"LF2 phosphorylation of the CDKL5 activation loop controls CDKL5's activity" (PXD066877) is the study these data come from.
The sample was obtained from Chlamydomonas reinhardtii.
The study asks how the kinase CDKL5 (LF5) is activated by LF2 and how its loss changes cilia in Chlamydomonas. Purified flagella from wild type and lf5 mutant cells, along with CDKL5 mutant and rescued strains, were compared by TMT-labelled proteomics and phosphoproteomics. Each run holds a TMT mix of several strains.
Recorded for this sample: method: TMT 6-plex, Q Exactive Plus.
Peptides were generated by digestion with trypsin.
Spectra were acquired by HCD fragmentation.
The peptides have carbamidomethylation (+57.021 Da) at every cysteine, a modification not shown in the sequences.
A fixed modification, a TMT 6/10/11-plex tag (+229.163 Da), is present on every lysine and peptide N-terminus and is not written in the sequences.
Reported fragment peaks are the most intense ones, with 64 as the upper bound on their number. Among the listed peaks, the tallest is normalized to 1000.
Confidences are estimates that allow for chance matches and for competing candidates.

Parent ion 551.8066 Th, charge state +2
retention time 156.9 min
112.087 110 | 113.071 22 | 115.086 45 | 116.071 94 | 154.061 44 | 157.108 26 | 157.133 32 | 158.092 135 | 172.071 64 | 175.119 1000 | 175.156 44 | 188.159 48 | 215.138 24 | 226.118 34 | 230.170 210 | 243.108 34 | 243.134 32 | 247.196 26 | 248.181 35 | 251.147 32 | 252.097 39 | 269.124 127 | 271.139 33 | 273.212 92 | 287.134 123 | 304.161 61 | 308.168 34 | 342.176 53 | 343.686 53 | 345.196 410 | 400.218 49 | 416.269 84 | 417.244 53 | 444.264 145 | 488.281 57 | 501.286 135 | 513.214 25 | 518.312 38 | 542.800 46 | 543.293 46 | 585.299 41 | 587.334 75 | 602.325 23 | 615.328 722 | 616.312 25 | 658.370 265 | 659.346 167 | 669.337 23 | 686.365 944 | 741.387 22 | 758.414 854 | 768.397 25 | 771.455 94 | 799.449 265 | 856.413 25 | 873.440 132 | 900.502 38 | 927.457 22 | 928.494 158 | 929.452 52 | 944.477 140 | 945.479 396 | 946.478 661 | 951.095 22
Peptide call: DVGNAIER - high, 99%
Chemical formula: C43[13C]4H80N13[15N]O16
Calculated monoisotopic mass: 1101.5981 Da
Intensity explained: 74%
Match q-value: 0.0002
Protein: Uncharacterized protein (CHLRE_14g632350v5, A0A2K3CYS9)
Residues: 48-55
Protein's organism: Chlamydomonas reinhardtii
Neutral mass: 1101.599 Da
Assignments: [(175.119, "y1"), (304.161, "y2"), (417.244, "y3"), (488.281, "y4"), (602.325, "y5"), (659.346, "y6"), (758.414, "y7"), (345.196, "b1"), (444.264, "b2"), (501.286, "b3"), (615.328, "b4"), (686.365, "b5"), (799.449, "b6"), (928.494, "b7"), (157.108, "y1-H2O"), (158.092, "y1-NH3"), (287.134, "y2-NH3"), (400.218, "y3-NH3"), (585.299, "y5-NH3"), (741.387, "y7-NH3"), (669.337, "b5-NH3"), (416.269, "a2"), (587.334, "a4"), (658.370, "a5"), (771.455, "a6"), (900.502, "a7"), (542.800, "prec-H2O^2+"), (543.293, "prec-NH3^2+"), (172.071, "int(GN)"), (215.138, "int(IE-CO)"), (243.108, "int(GNA)"), (243.134, "int(IE)"), (271.139, "int(VGN)"), (342.176, "int(VGNA)"), (112.087, "imm. R-NH3"), (230.170, "tag ion")]